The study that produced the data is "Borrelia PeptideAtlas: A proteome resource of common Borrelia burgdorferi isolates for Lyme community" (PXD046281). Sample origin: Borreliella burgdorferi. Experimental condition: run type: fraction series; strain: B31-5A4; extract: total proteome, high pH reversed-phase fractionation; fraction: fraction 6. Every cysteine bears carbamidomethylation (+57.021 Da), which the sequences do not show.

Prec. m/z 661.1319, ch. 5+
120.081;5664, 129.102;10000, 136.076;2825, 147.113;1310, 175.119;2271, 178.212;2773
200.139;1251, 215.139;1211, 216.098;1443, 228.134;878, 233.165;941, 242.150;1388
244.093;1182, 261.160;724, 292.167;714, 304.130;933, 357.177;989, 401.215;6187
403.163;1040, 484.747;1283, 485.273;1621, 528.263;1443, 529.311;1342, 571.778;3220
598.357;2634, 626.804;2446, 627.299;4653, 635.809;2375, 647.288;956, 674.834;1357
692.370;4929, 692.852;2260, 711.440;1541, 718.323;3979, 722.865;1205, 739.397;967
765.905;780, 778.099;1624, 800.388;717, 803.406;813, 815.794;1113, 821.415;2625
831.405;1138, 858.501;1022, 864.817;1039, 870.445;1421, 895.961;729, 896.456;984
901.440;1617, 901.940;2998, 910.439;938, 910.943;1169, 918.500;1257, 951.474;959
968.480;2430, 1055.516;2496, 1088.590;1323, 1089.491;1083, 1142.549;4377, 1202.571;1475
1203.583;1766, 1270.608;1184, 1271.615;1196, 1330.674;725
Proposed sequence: not identified